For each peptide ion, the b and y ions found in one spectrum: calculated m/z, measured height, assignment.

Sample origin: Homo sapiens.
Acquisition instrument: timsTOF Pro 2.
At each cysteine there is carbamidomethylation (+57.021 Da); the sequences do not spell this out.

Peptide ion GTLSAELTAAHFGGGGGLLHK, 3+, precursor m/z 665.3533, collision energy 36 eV
284.172 (370)(y2) 359.193 (124)(b4)
369.716 (489)(y8^2) 397.256 (375)(y3)
510.340 (192)(y4) 540.291 (843)(y11^2)
559.272 (230)(b6) 567.361 (134)(y5)
575.809 (299)(y12^2) 611.328 (334)(y13^2)
624.383 (286)(y6) 657.328 (524)(b14^2)
661.852 (1000)(y14^2) 672.356 (200)(b7)
681.404 (251)(y7) 718.394 (547)(y15^2)
738.426 (165)(y8) 773.404 (157)(b8)
782.915 (461)(y16^2) 795.447 (521)(y9)
818.434 (289)(y17^2) 844.441 (301)(b9)
861.950 (673)(y18^2) 915.478 (215)(b10)
918.492 (248)(y19^2) 942.516 (329)(y10)
1052.537 (137)(b11) 1079.574 (289)(y11)
1150.612 (116)(y12) 1221.649 (144)(y13)
1322.696 (142)(y14)

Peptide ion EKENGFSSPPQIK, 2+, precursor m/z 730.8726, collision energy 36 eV
485.308 (450)(y4) 582.361 (1000)(y5)
756.425 (295)(y7) 792.352 (385)(b7)
903.493 (280)(y8) 960.515 (245)(y9)
1074.558 (165)(y10) 1203.600 (50)(y11)

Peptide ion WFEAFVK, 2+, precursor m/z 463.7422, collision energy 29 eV
246.181 (1000)(y2) 334.155 (685)(b2)
393.250 (515)(y3) 463.198 (667)(b3)
464.287 (279)(y4) 593.329 (321)(y5)
740.398 (709)(y6)

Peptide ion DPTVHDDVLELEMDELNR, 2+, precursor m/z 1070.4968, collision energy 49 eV
314.135 (867)(b3) 402.246 (434)(y3)
413.203 (474)(b4) 531.289 (1000)(y4)
550.262 (387)(b5) 646.315 (572)(y5)
665.289 (630)(b6) 777.356 (630)(y6)
780.316 (740)(b7) 879.384 (861)(b8)
906.399 (584)(y7) 992.468 (266)(b9)
1019.483 (69)(y8) 1121.511 (306)(b10)
1148.525 (243)(y9) 1234.595 (283)(b11)
1261.609 (607)(y10) 1475.705 (133)(y12)
1494.678 (110)(b13)

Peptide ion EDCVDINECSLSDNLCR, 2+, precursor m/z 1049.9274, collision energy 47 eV
405.107 (855)(b3) 448.234 (740)(y3)
504.176 (580)(b4) 562.277 (885)(y4)
619.203 (794)(b5) 677.304 (427)(y5)
732.287 (649)(b6) 764.336 (763)(y6)
877.420 (1000)(y7) 964.452 (763)(y8)
975.372 (580)(b8) 1124.482 (588)(y9)
1253.525 (366)(y10) 1367.568 (321)(y11)

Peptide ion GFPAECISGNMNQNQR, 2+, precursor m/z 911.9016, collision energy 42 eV
373.187 (1000)(b4) 417.220 (894)(y3)
659.322 (549)(y5) 662.260 (942)(b6)
775.344 (812)(b7) 862.376 (861)(b8)
904.405 (729)(y7) 919.398 (582)(b9)
961.427 (680)(y8) 1033.441 (680)(b10)
1048.459 (484)(y9) 1161.543 (369)(y10)
1164.481 (74)(b11)

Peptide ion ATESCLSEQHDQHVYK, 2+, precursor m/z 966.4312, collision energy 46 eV
302.135 (688)(b3) 310.176 (775)(y2)
409.245 (609)(y3) 546.303 (457)(y4)
662.281 (1000)(b6) 674.362 (391)(y5)
789.389 (464)(y6) 926.448 (406)(y7)
1006.415 (138)(b9) 1054.506 (572)(y8)
1143.474 (493)(b10) 1183.549 (732)(y9)
1270.581 (681)(y10) 1383.665 (688)(y11)

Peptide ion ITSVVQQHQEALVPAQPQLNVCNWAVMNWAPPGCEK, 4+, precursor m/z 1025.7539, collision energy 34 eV
575.796 (336)(b10^2) 595.260 (286)(y10^2)
611.315 (469)(b11^2) 628.366 (131)(b6)
644.794 (242)(y11^2) 667.857 (205)(b12^2)
687.313 (1000)(y6) 717.391 (311)(b13^2)
758.350 (123)(y7) 865.465 (190)(b16^2)
1058.472 (148)(y9) 1073.487 (193)(y18^2)
1141.119 (200)(b21^2) 1186.043 (193)(y20^2)
1288.581 (158)(y11) 1334.117 (267)(y23^2)
1433.775 (148)(b13)

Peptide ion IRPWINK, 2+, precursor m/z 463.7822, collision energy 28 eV
261.156 (351)(y2) 367.245 (430)(b3)
553.325 (434)(b4) 657.372 (368)(y5)
666.409 (1000)(b5) 780.452 (693)(b6)

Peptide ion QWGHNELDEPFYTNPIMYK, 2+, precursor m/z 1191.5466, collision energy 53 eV
310.176 (710)(y2) 441.217 (695)(y3)
623.268 (641)(b5) 651.353 (649)(y5)
765.396 (534)(y6) 866.444 (580)(y7)
1109.465 (901)(b9) 1617.697 (1000)(b13)

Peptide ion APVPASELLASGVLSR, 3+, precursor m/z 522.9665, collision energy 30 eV
268.166 (413)(b3) 375.235 (659)(y3)
474.303 (492)(y4) 531.325 (647)(y5)
618.357 (1000)(y6) 652.330 (464)(b7)
689.394 (913)(y7) 765.414 (575)(b8)
802.478 (357)(y8) 878.498 (357)(b9)
915.562 (250)(y9) 949.535 (238)(b10)
1131.637 (369)(y11)

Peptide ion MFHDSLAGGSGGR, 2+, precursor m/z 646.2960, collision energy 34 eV
289.162 (463)(y3) 376.194 (239)(y4)
416.175 (413)(b3) 433.215 (532)(y5)
490.237 (483)(y6) 531.202 (418)(b4)
561.274 (1000)(y7) 618.234 (358)(b5)
674.358 (299)(y8) 731.318 (244)(b6)
761.390 (463)(y9) 802.355 (433)(b7)
859.377 (363)(b8) 876.417 (582)(y10)
1013.476 (408)(y11)

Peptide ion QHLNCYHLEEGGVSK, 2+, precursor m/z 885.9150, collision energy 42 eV
266.125 (403)(b2) 379.209 (621)(b3)
447.256 (564)(y5) 653.282 (823)(b5)
705.341 (1000)(y7) 816.346 (597)(b6)
818.425 (564)(y8) 953.405 (379)(b7)
955.484 (597)(y9) 1066.489 (564)(b8)